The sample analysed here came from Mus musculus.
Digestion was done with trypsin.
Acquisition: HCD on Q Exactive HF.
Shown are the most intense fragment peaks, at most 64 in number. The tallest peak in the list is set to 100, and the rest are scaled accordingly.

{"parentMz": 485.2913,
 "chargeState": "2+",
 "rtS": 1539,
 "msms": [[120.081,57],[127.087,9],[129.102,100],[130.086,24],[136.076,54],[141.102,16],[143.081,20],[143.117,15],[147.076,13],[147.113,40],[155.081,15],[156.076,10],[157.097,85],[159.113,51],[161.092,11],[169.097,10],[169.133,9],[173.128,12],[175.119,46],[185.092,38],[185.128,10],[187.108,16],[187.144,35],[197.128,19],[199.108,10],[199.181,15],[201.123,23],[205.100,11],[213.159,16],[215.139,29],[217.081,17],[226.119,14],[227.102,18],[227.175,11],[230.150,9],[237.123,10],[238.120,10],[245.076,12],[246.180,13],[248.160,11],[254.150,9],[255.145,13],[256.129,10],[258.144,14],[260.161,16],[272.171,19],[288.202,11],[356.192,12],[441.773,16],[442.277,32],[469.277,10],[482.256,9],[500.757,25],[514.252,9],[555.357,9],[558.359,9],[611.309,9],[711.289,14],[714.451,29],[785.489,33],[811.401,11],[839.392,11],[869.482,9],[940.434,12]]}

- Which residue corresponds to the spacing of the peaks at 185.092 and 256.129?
  The observed gap, 71.037, agrees with the residue mass of alanine (A), 71.037.

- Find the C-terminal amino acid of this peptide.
  K (lysine).

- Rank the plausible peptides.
  SPAGVQALVK
Probability correct: 0.99
Alternatives: none

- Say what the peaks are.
  - 147.113: y1
- 246.180: y2
- 558.359: y5
- 714.451: y7
- 785.489: y8
- 441.773: y9 2+
- 185.092: b2
- 256.129: b3
- 611.309: b7
- 129.102: y1-H2O
- 130.086: y1-NH3
- 238.120: b3-H2O
- 157.097: a2
- 226.119: internal PAG
- 356.192: internal AGVQ

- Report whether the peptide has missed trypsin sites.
  There are none.

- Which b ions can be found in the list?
  b2, b3 and b7.

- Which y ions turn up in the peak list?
  y1, y2, y5, y7, y8 and y9.

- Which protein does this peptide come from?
  NAD(P) transhydrogenase, mitochondrial (Nnt, Q61941), residues 75 to 84 (shared; other genes: 1).